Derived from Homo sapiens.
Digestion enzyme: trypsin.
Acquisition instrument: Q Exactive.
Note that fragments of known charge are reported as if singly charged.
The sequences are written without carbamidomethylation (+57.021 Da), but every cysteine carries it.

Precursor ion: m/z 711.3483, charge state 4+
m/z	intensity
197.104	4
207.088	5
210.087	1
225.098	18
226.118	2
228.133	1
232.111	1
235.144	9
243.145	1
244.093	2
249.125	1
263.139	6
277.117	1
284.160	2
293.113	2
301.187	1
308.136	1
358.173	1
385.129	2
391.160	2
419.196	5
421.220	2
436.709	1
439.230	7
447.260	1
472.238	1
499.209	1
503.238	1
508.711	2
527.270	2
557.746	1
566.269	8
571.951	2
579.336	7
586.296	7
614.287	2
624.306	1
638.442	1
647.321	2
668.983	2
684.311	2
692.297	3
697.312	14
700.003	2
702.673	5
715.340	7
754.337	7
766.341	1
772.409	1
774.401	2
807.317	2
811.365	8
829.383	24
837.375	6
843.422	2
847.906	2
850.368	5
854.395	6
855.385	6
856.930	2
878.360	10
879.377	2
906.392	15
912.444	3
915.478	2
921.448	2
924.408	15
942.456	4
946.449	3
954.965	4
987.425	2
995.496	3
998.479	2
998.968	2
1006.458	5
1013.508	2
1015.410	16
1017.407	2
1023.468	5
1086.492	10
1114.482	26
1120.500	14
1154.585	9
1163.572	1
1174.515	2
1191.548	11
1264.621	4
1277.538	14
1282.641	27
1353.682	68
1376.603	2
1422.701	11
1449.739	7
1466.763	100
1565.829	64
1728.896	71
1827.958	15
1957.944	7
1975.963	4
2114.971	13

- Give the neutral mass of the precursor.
  Mass (neutral) 2841.364 Da, computed as (m/z − 1.00728) × 4.

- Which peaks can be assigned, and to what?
  1466.763 y13, 1728.896 y15, 1353.682 y12, 1565.829 y14, 1282.641 y11, 1114.482 b9, 1015.410 b8, 1827.958 y16, 1277.538 b10, 697.312 b5, 1086.492 a9, 1154.585 y10, 235.144 internal-VY-CO, 566.269 b4, 754.337 b6, 1449.739 y13-NH3, 579.336 y5, 837.375 b7-H2O, 855.385 b7, 263.139 internal-VY, 419.196 b3, 1264.621 y11-H2O, 1376.603 b11, 527.270 y9++, 774.401 y14-H2O++, 557.746 b9++, 499.209 b8-H2O++, 447.260 y8++

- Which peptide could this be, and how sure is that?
  RFDFMGTCVYVLAQTCGTRPGLHR
Confidence: 99%